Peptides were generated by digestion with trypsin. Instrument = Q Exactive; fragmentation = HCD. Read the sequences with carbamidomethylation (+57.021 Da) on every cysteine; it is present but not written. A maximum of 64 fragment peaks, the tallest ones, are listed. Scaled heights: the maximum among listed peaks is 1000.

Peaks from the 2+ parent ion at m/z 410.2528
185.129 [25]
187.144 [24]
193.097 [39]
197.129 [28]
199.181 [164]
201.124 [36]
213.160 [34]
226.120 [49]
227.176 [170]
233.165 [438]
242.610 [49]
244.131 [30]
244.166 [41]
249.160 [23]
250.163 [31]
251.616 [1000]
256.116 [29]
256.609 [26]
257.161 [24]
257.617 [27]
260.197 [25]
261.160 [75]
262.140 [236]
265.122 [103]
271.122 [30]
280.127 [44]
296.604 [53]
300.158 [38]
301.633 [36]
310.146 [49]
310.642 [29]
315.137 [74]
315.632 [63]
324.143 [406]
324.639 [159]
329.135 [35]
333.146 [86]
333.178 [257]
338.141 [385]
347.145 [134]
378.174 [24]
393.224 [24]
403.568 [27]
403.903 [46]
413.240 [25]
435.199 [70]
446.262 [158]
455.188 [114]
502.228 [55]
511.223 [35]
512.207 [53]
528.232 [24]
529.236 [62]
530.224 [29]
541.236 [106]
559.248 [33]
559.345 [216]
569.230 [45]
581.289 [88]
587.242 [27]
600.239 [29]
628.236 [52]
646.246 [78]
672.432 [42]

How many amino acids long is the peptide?
It contains 7 residues.

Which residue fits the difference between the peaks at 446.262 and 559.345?
It works out to 113.083, which fits leucine or isoleucine (L/I) (residue mass 113.084).

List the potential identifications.
FILLADK (high, 98%)

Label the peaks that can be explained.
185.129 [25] ?
187.144 [24] ?
193.097 [39] ?
197.129 [28] ?
199.181 [164] ?
201.124 [36] ?
213.160 [34] ?
226.120 [49] ?
227.176 [170] ?
233.165 [438] a2
242.610 [49] ?
244.131 [30] y2-H2O
244.166 [41] ?
249.160 [23] ?
250.163 [31] ?
251.616 [1000] ?
256.116 [29] ?
256.609 [26] ?
257.161 [24] ?
257.617 [27] ?
260.197 [25] ?
261.160 [75] b2
262.140 [236] y2
265.122 [103] ?
271.122 [30] ?
280.127 [44] ?
296.604 [53] ?
300.158 [38] int. LAD
301.633 [36] ?
310.146 [49] ?
310.642 [29] ?
315.137 [74] ?
315.632 [63] ?
324.143 [406] ?
324.639 [159] ?
329.135 [35] ?
333.146 [86] ?
333.178 [257] y3
338.141 [385] ?
347.145 [134] ?
378.174 [24] ?
393.224 [24] ?
403.568 [27] ?
403.903 [46] ?
413.240 [25] int. LLAD
435.199 [70] ?
446.262 [158] y4
455.188 [114] ?
502.228 [55] ?
511.223 [35] ?
512.207 [53] ?
528.232 [24] ?
529.236 [62] ?
530.224 [29] ?
541.236 [106] ?
559.248 [33] ?
559.345 [216] y5
569.230 [45] ?
581.289 [88] ?
587.242 [27] ?
600.239 [29] ?
628.236 [52] ?
646.246 [78] ?
672.432 [42] y6